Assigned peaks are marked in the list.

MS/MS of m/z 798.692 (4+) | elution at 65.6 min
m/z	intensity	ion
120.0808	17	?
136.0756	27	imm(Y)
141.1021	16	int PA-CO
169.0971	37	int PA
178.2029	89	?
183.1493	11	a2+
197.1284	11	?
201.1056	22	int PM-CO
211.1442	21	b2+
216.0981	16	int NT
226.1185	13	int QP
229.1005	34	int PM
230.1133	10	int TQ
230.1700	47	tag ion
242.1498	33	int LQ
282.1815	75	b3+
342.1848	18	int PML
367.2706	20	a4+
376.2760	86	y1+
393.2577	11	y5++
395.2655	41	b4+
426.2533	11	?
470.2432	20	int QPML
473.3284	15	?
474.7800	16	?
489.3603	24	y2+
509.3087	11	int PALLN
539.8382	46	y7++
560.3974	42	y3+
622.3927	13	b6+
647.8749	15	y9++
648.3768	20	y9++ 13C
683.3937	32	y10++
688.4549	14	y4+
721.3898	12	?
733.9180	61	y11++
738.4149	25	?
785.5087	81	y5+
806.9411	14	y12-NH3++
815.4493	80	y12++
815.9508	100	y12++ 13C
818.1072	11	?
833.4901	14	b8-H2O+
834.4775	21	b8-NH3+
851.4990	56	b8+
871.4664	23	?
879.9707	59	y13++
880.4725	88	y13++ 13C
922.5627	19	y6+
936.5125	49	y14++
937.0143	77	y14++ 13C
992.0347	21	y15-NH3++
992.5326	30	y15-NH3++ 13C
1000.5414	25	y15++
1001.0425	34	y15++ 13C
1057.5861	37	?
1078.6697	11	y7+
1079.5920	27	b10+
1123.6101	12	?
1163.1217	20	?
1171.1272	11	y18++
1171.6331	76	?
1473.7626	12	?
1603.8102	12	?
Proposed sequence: IPALLNTQPMLQLEYTATDRHPQALK(+229.16) - almost certain
Molecular formula: C140[13C]4H236N37[15N]O41S
Calculated monoisotopic mass: 3190.7375 Da
From protein: Fatty acid synthase (Fasn, P19096)
Protein positions: 1251-1276
Taxon: Mus musculus
Neutral mass: 3190.739 Da

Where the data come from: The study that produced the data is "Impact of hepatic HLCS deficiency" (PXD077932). The sample was prepared from Mus musculus. Sample conditions: run type: fraction series; material: liver; genotype: Hlcs floxed; time: 24 h fasted; tmt mix: eGFP-injected control and iCre-injected Hlcs liver knockout; fraction: 9. Proteolytic enzyme: trypsin. Instrument: Orbitrap Fusion Lumos, HCD.